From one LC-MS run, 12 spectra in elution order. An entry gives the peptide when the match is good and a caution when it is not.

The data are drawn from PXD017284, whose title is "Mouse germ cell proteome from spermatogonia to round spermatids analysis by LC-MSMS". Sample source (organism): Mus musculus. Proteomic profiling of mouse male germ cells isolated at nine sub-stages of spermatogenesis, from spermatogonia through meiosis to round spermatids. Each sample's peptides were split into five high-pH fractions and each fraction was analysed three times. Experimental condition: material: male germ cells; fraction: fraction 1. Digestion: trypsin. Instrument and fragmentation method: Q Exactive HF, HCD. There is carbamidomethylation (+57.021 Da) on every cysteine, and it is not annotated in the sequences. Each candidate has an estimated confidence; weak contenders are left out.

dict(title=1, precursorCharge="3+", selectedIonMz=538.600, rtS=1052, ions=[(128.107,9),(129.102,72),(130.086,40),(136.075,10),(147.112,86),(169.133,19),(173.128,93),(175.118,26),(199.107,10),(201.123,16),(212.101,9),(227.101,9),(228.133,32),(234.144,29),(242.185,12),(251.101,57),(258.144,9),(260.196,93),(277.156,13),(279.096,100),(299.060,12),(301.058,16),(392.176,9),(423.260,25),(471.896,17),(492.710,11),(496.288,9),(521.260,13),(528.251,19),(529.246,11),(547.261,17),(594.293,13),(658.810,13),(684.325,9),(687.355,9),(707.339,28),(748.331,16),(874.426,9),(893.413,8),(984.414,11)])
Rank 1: TVPEQRPESCPVSK, highly likely, 90%
Peak assignments: 129.102 (y1-H2O), 130.086 (y1-NH3), 147.112 (y1), 173.128 (a2), 201.123 (b2), 234.144 (y2), 471.896 (y12 3+), 521.260 (y9-H2O 2+), 594.293 (y10 2+), 658.810 (y11 2+), 707.339 (y12 2+)

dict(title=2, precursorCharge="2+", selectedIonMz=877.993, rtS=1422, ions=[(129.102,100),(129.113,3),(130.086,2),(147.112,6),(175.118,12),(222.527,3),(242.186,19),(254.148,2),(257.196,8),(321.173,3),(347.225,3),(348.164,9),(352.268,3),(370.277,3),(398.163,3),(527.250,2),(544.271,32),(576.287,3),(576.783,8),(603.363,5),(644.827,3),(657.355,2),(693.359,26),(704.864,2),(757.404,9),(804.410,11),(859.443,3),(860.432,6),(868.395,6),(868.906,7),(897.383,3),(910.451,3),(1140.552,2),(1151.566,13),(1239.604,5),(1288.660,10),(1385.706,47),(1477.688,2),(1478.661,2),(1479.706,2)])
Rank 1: LKKPPTDEELKETVK, highly likely, 90%
Peak assignments: 129.102 (y1-H2O), 130.086 (y1-NH3), 147.112 (y1), 242.186 (b2), 347.225 (y3), 352.268 (b3-H2O), 370.277 (b3), 644.827 (y11 2+), 693.359 (y12 2+), 757.404 (y13 2+), 1288.660 (y11), 1385.706 (y12)

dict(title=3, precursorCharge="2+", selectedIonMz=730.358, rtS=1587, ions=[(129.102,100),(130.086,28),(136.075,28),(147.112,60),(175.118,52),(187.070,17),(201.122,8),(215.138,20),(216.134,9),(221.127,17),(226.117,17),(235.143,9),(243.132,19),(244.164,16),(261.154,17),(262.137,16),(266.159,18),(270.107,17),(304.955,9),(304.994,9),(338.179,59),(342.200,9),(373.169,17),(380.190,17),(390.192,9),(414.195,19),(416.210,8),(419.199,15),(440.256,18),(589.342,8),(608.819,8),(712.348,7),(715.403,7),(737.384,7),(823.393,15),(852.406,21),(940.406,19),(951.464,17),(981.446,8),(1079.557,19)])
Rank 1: not identified

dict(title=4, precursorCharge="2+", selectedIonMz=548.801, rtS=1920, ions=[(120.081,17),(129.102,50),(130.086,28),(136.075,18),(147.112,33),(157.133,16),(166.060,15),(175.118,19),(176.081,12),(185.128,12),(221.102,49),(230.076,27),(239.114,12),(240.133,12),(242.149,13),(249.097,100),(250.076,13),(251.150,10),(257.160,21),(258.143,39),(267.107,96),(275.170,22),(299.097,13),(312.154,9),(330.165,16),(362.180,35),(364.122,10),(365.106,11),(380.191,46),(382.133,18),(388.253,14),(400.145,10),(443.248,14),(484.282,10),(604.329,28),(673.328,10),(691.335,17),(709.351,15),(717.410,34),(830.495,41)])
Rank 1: EHLLSEIQK, almost certain, 99%
Peak assignments: 129.102 (y1-H2O), 130.086 (y1-NH3), 147.112 (y1), 239.114 (a2), 242.149 (internal IQ), 249.097 (b2-H2O), 251.150 (internal HL), 257.160 (y2-H2O), 258.143 (y2-NH3), 267.107 (b2), 275.170 (y2), 312.154 (internal LSE-H2O), 330.165 (internal LSE), 362.180 (b3-H2O), 380.191 (b3), 388.253 (y3), 443.248 (internal LLSE), 484.282 (y8 2+), 604.329 (y5), 691.335 (b6-H2O), 709.351 (b6), 717.410 (y6), 830.495 (y7)

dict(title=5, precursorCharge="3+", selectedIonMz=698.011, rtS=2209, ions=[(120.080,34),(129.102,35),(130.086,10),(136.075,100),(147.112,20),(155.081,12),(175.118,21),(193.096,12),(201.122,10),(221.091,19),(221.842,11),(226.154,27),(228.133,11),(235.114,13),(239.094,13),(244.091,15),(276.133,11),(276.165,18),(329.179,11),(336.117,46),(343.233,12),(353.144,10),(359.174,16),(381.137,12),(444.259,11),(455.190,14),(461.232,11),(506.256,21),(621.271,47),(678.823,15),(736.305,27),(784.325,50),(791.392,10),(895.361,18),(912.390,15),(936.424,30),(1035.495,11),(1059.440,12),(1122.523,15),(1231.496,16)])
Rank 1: no peptide assigned

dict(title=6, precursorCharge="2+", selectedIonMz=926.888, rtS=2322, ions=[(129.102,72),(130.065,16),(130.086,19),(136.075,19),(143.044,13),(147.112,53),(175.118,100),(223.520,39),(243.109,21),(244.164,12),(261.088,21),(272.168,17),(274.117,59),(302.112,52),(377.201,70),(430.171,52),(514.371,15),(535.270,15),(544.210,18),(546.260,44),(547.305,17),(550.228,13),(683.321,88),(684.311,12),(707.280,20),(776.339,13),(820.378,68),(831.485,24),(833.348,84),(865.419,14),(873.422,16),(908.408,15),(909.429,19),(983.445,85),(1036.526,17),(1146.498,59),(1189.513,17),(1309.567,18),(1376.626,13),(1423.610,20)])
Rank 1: DWQNYYYHHQQDR, almost certain, 99%
Peak assignments: 136.075 (imm. Y), 175.118 (y1), 243.109 (internal QN), 274.117 (a2), 302.112 (b2), 430.171 (b3), 544.210 (b4), 546.260 (y4), 683.321 (y5), 707.280 (b5), 776.339 (y11 2+), 820.378 (y6), 983.445 (y7), 1146.498 (y8), 1309.567 (y9), 1423.610 (y10)

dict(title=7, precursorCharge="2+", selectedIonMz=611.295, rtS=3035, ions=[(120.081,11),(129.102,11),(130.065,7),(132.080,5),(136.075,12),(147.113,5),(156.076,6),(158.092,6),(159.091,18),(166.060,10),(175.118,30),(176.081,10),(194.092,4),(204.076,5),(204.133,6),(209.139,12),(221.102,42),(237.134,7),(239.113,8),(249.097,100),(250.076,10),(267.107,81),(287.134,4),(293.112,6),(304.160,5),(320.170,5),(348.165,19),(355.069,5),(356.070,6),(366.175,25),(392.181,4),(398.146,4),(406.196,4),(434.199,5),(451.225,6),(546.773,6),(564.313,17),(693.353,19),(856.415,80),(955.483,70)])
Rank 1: EHVYELFER, almost certain, 99%
Peak assignments: 120.081 (imm. F), 136.075 (imm. Y), 158.092 (y1-NH3), 175.118 (y1), 209.139 (internal HV-CO), 237.134 (internal HV), 239.113 (a2), 249.097 (b2-H2O), 267.107 (b2), 287.134 (y2-NH3), 293.112 (internal YE), 304.160 (y2), 348.165 (b3-H2O), 366.175 (b3), 392.181 (internal VYE), 406.196 (internal YEL), 434.199 (y3-NH3), 451.225 (y3), 546.773 (y8 2+), 564.313 (y4), 693.353 (y5), 856.415 (y6), 955.483 (y7)

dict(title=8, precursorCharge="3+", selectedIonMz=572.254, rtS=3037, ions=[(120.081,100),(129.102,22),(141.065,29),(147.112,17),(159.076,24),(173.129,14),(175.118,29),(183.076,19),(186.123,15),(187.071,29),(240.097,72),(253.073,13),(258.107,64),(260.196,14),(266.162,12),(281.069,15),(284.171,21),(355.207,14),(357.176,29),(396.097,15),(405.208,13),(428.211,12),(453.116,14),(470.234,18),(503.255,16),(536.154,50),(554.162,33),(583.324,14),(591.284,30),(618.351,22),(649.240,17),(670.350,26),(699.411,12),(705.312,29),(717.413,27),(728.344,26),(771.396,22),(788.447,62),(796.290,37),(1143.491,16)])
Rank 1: no reliable match

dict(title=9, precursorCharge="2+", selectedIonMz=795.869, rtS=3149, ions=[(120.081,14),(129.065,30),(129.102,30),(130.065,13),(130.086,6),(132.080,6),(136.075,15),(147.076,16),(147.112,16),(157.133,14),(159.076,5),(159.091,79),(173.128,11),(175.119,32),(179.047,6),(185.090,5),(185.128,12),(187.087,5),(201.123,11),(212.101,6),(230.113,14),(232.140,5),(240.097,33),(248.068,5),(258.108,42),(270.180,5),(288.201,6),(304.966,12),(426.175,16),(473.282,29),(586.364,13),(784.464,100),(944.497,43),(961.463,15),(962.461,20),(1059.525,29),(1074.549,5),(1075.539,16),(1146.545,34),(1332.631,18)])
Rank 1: no reliable match

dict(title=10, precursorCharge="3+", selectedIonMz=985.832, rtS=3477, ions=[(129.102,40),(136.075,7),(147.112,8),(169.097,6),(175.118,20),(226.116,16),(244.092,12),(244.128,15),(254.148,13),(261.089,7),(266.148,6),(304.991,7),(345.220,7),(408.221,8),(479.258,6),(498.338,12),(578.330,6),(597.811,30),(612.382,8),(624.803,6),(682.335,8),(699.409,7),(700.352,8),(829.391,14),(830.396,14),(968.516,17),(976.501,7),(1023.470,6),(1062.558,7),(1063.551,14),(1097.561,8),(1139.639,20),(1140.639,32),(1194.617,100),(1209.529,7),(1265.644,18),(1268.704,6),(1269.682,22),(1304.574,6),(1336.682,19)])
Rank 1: no reliable match

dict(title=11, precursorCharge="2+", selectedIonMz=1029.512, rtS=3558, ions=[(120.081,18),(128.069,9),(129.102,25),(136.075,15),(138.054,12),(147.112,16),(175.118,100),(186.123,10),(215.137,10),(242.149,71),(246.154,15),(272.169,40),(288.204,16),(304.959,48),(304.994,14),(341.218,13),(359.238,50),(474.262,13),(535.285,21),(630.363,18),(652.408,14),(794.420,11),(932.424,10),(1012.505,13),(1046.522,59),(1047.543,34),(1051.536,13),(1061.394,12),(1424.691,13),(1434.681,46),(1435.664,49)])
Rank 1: IQVFEGAEDNLPDRDALR, highly likely, 90%
Peak assignments: 120.081 (imm. F), 175.118 (y1), 242.149 (b2), 288.204 (y2), 341.218 (b3), 359.238 (y3), 474.262 (y4), 535.285 (y9 2+), 630.363 (y5), 1424.691 (y13-NH3)

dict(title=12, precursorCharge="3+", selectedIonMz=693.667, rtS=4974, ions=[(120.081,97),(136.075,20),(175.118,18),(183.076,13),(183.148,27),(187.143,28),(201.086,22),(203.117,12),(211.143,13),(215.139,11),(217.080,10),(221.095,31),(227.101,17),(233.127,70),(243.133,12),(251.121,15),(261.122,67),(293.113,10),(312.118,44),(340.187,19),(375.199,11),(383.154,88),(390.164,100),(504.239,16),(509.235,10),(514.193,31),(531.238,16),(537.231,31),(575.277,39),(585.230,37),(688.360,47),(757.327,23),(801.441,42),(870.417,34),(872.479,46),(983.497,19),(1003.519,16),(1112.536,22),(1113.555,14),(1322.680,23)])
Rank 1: none found